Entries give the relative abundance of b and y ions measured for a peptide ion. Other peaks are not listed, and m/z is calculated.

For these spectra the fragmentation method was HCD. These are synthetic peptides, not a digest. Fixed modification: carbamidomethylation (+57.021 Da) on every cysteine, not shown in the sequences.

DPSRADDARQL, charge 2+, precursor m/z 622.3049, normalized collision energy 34
132.102 : 2 [y1]
213.087 : 3 [b2]
260.160 : 5 [y2]
300.119 : 2 [b3]
416.262 : 2 [y3]
456.220 : 3 [b4]
472.749 : 5 [y8(2+)]
487.299 : 159 [y4]
492.728 : 21 [b9(2+)]
516.265 : 19 [y9(2+)]
527.257 : 24 [b5]
564.791 : 1000 [y10(2+)]
602.326 : 29 [y5]
642.284 : 105 [b6]
717.353 : 6 [y6]
757.311 : 52 [b7]
788.390 : 16 [y7]
828.348 : 4 [b8]

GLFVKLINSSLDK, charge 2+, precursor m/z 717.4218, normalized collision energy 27
147.113 : 214 [y1]
171.113 : 92 [b2]
262.140 : 300 [y2]
318.181 : 1000 [b3]
375.224 : 87 [y3]
417.250 : 344 [b4]
462.256 : 89 [y4]
509.301 : 215 [y9(2+)]
545.345 : 46 [b5]
549.288 : 114 [y5]
558.835 : 297 [y10(2+)]
632.369 : 625 [y11(2+)]
644.369 : 11 [b12(2+)]
658.429 : 327 [b6]
663.331 : 387 [y6]
688.911 : 57 [y12(2+)]
771.513 : 196 [b7]
776.415 : 512 [y7]
885.556 : 48 [b8]
889.499 : 867 [y8]
972.588 : 35 [b9]
1017.594 : 681 [y9]
1059.620 : 40 [b10]
1116.662 : 215 [y10]
1172.704 : 61 [b11]
1263.731 : 74 [y11]
1287.731 : 148 [b12]

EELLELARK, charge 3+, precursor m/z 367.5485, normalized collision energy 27
147.113 : 61 [y1]
152.111 : 6 [y2(2+)]
187.629 : 28 [y3(2+)]
244.171 : 224 [y4(2+)]
259.092 : 56 [b2]
303.214 : 64 [y2]
308.692 : 242 [y5(2+)]
365.235 : 926 [y6(2+)]
372.177 : 35 [b3]
374.251 : 450 [y3]
421.777 : 484 [y7(2+)]
485.261 : 11 [b4]
486.298 : 54 [y8(2+)]
487.335 : 802 [y4]
616.378 : 1000 [y5]
729.462 : 217 [y6]

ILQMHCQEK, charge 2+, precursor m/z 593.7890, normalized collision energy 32
147.113 : 232 [y1]
227.175 : 458 [b2]
276.155 : 86 [y2]
351.155 : 111 [y5(2+)]
355.234 : 360 [b3]
404.214 : 93 [y3]
416.676 : 86 [y6(2+)]
480.705 : 336 [y7(2+)]
486.274 : 35 [b4]
520.736 : 19 [b8(2+)]
537.247 : 1000 [y8(2+)]
564.245 : 518 [y4]
623.333 : 61 [b5]
701.304 : 788 [y5]
783.364 : 43 [b6]
832.344 : 889 [y6]
911.423 : 71 [b7]
960.403 : 866 [y7]
1040.465 : 129 [b8]
1073.487 : 246 [y8]

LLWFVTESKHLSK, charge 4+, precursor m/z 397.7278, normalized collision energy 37
147.113 : 1000 [y1]
227.175 : 586 [b2]
234.145 : 793 [y2]
347.229 : 411 [y3]
350.211 : 215 [y6(2+)]
413.255 : 571 [b3]
465.256 : 126 [y8(2+)]
484.288 : 959 [y4]
560.323 : 234 [b4]
612.383 : 103 [y5]
699.415 : 727 [y6]
828.457 : 325 [y7]
929.505 : 524 [y8]

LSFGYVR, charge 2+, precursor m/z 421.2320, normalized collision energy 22
175.119 : 20 [y1]
201.123 : 344 [b2]
274.187 : 27 [y2]
321.174 : 229 [y5(2+)]
348.192 : 4 [b3]
364.690 : 25 [y6(2+)]
405.213 : 7 [b4]
437.251 : 72 [y3]
494.272 : 403 [y4]
568.277 : 1 [b5]
641.341 : 1000 [y5]
667.345 : 1 [b6]
728.373 : 625 [y6]

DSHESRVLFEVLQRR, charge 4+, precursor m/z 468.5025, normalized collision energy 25
175.119 : 57 [y1]
203.066 : 116 [b2]
286.685 : 20 [y4(2+)]
336.219 : 378 [y5(2+)]
340.125 : 117 [b3]
356.654 : 103 [b6(2+)]
400.741 : 27 [y6(2+)]
406.188 : 70 [b7(2+)]
439.270 : 31 [y10(3+)]
459.279 : 26 [y3]
462.730 : 133 [b8(2+)]
469.168 : 245 [b4]
474.275 : 239 [y7(2+)]
511.295 : 1000 [y12(3+)]
530.817 : 115 [y8(2+)]
536.265 : 41 [b9(2+)]
556.981 : 941 [y13(3+)]
566.297 : 52 [b14(3+)]
580.351 : 90 [y9(2+)]
585.992 : 62 [y14(3+)]
600.786 : 213 [b10(2+)]
650.320 : 44 [b11(2+)]

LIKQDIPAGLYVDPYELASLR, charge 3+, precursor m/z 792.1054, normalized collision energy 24
175.119 : 33 [y1]
227.175 : 107 [b2]
288.203 : 23 [y2]
356.224 : 19 [b6(2+)]
375.235 : 99 [y3]
446.272 : 131 [y4]
468.779 : 136 [b9(2+)]
474.761 : 661 [y8(2+)]
525.321 : 278 [b10(2+)]
532.275 : 224 [y9(2+)]
559.356 : 96 [y5]
581.809 : 41 [y10(2+)]
598.356 : 142 [b5]
606.853 : 202 [b11(2+)]
656.387 : 90 [b12(2+)]
663.340 : 102 [y11(2+)]
688.399 : 134 [y6]
711.440 : 569 [b6]
713.901 : 149 [b13(2+)]
783.912 : 78 [y14(2+)]
832.438 : 284 [y15(2+)]
851.462 : 115 [y7]
879.530 : 53 [b8]
936.551 : 182 [b9]
948.515 : 1000 [y8]
1049.635 : 328 [b10]
1063.542 : 870 [y9]
1074.570 : 51 [y19(2+)]
1162.610 : 404 [y10]
1212.699 : 137 [b11]
1311.767 : 53 [b12]
1325.674 : 181 [y11]
1426.794 : 109 [b13]

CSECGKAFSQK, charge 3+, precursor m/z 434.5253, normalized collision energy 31
147.113 : 492 [y1]
248.070 : 160 [b2]
255.140 : 34 [y4(2+)]
275.171 : 111 [y2]
362.203 : 497 [y3]
377.113 : 195 [b3]
383.216 : 207 [y7(2+)]
463.232 : 892 [y8(2+)]
509.272 : 428 [y4]
527.753 : 293 [y9(2+)]
571.269 : 1000 [y10(2+)]
580.309 : 645 [y5]
708.404 : 52 [y6]
765.425 : 220 [y7]
793.297 : 32 [b7]
925.456 : 137 [y8]

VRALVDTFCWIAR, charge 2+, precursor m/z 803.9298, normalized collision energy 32
175.119 : 909 [y1]
256.177 : 204 [b2]
654.393 : 1000 [b6]
681.355 : 167 [b11(2+)]
953.466 : 909 [y7]
1062.540 : 200 [b9]
1068.493 : 344 [y8]
1167.562 : 295 [y9]
1351.683 : 406 [y11]
1432.741 : 190 [b12]

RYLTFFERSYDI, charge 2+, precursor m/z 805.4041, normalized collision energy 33
132.102 : 36 [y1]
247.129 : 60 [y2]
557.296 : 117 [b8(2+)]
653.325 : 117 [y5]
681.372 : 75 [b5]
682.343 : 132 [b10(2+)]
727.354 : 50 [y11(2+)]
739.857 : 1000 [b11(2+)]
828.440 : 70 [b6]
957.483 : 142 [b7]
1177.552 : 100 [y9]
1453.700 : 77 [y11]

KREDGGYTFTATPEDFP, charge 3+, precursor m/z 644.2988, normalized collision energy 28
116.071 : 1000 [y1]
263.139 : 146 [y2]
529.273 : 188 [b4]
613.794 : 136 [b11(2+)]
664.318 : 324 [b12(2+)]
777.365 : 49 [b14(2+)]
806.379 : 46 [b7]
834.879 : 492 [b15(2+)]
908.413 : 163 [b16(2+)]
1054.495 : 32 [b9]
1226.580 : 63 [b11]
1327.628 : 49 [b12]

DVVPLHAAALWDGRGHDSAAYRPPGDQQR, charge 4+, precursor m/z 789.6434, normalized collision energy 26
175.119 : 30 [y1]
215.103 : 602 [b2]
314.171 : 168 [b3]
399.199 : 19 [y7(2+)]
411.224 : 42 [b4]
431.236 : 131 [y3]
524.308 : 11 [b5]
623.302 : 307 [y17(3+)]
661.367 : 32 [b6]
661.644 : 16 [y18(3+)]
673.334 : 182 [y12(2+)]
723.670 : 42 [y19(3+)]
730.847 : 12 [y13(2+)]
732.404 : 36 [b7]
751.399 : 26 [b14(2+)]
761.365 : 111 [y20(3+)]
785.044 : 59 [y21(3+)]
787.061 : 16 [b22(3+)]
797.390 : 45 [y7]
799.377 : 13 [y14(2+)]
808.723 : 161 [y22(3+)]
827.888 : 18 [y15(2+)]
832.402 : 328 [y23(3+)]
878.089 : 207 [y24(3+)]
905.938 : 29 [y16(2+)]
905.953 : 29 [b17(2+)]
909.112 : 28 [b26(3+)]
915.783 : 63 [y25(3+)]
934.449 : 38 [y17(2+)]
948.134 : 1000 [y26(3+)]
949.469 : 129 [b18(2+)]
981.157 : 65 [y27(3+)]
1288.668 : 31 [b12]

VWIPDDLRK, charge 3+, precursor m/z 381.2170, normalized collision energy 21
147.113 : 6 [y1]
208.653 : 69 [y3(2+)]
266.166 : 81 [y4(2+)]
286.155 : 297 [b2]
303.214 : 11 [y2]
323.680 : 19 [y5(2+)]
372.206 : 963 [y6(2+)]
399.239 : 29 [b3]
416.298 : 51 [y3]
428.748 : 1000 [y7(2+)]
521.788 : 295 [y8(2+)]
531.325 : 44 [y4]
646.352 : 75 [y5]
743.405 : 703 [y6]
856.489 : 4 [y7]